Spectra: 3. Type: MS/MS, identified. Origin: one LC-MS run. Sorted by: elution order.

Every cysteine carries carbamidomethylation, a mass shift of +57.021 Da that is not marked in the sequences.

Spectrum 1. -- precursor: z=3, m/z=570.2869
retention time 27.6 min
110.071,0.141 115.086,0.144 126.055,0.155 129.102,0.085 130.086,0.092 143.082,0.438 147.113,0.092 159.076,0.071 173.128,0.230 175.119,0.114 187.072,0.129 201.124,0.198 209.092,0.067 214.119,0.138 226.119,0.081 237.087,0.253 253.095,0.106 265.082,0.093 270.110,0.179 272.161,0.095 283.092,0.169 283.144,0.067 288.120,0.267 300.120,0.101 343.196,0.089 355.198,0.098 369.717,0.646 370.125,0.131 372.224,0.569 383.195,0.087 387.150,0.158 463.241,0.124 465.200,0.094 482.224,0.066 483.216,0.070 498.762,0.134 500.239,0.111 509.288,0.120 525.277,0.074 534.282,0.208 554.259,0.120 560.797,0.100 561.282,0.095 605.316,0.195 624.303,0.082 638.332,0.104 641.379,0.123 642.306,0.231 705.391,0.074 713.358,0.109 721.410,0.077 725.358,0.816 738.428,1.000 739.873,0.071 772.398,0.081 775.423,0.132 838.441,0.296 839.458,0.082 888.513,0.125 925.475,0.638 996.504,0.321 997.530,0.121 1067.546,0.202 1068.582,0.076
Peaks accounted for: 147.113 = y1, 372.224 = y3, 509.288 = y4, 638.332 = y5, 725.358 = y6, 838.441 = y7, 925.475 = y8, 463.241 = y8++, 996.504 = y9, 498.762 = y9++, 1067.546 = y10, 534.282 = y10++, 605.316 = y12++, 300.120 = b2, 387.150 = b3, 500.239 = b4, 642.306 = b6, 713.358 = b7, 129.102 = y1-H2O, 130.086 = y1-NH3, 355.198 = y3-NH3, 525.277 = y10-H2O++, 560.797 = y11-H2O++, 561.282 = y11-NH3++, 283.092 = b2-NH3, 370.125 = b3-NH3, 482.224 = b4-H2O, 483.216 = b4-NH3, 624.303 = b6-H2O, 143.082 = a1, 159.076 = int AS, 173.128 = int SL-CO, 201.124 = int SL, 214.119 = int AAA, 226.119 = int PQ, 272.161 = int SLA, 343.196 = int SLAA, 110.071 = H immonium
Proposed peptide: [Acetyl]-QESLAAAASISEHPQK
Match probability: 0.99
Competing matches: none in contention
Theoretical neutral mass: 1707.8428 Da
Intensity explained: 61%
Neutral mass: 1707.839 Da
Stretches of unproven order: Q1-E2, P14-Q15

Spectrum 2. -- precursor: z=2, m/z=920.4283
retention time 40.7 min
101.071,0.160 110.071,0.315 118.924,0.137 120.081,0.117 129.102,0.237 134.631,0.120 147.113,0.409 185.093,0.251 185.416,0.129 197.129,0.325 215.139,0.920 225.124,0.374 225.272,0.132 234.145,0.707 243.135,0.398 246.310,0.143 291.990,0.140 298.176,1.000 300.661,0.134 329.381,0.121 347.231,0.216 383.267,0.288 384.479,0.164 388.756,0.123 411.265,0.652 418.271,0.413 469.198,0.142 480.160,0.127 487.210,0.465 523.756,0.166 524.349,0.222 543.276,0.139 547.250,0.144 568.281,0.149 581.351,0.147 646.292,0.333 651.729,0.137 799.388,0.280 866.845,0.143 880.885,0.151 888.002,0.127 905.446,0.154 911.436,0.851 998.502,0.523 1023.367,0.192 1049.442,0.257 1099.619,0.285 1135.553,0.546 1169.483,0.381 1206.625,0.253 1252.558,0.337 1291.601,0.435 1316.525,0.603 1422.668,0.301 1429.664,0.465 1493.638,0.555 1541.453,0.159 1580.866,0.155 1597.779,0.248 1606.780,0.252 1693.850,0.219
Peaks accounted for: 147.113 = y1, 234.145 = y2, 347.231 = y3, 418.271 = y4, 998.502 = y9, 1135.553 = y10, 568.281 = y10++, 243.135 = b2, 487.210 = b4, 646.292 = b11++, 1493.638 = b13, 129.102 = y1-H2O, 225.124 = b2-H2O, 469.198 = b4-H2O, 215.139 = a2, 911.436 = parent-H2O++, 101.071 = Q immonium, 110.071 = H immonium, 120.081 = F immonium
Proposed peptide: [Acetyl]-SIEDFAHSSFQMALSK
Match probability: 0.99
Competing matches: none in contention
Theoretical neutral mass: 1838.8509 Da
Intensity explained: 43%
Neutral mass: 1838.842 Da
Stretches of unproven order: S1-I2, E3-D4, F5-A6, S8-Q11

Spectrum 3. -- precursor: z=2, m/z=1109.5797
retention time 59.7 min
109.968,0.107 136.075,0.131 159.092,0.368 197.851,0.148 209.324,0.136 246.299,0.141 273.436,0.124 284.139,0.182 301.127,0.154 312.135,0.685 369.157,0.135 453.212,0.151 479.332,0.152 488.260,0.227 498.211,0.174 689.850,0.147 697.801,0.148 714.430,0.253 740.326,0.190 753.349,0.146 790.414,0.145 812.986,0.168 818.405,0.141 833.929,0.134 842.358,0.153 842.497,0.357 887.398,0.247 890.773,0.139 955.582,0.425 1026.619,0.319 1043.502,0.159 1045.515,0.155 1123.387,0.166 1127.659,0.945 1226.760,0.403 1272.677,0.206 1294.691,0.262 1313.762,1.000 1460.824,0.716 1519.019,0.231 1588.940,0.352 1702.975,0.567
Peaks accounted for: 488.260 = y4, 714.430 = y6, 842.497 = y7, 955.582 = y8, 1026.619 = y9, 1127.659 = y10, 1313.762 = y12, 1460.824 = y13, 312.135 = b2-H2O, 498.211 = b3-H2O, 740.326 = b5-H2O, 887.398 = b6-H2O, 159.092 = W immonium
Proposed peptide: [Acetyl]-TWWNQFSVTALQLLQANR
Match probability: 0.90
Competing matches: none in contention
Theoretical neutral mass: 2217.1331 Da
Intensity explained: 52%
Neutral mass: 2217.145 Da
Stretches of unproven order: T1-Q5, S7-V8, Q15-R18

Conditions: Sample source (organism): Homo sapiens. The enzyme used for digestion was trypsin. Peptides were fragmented with HCD.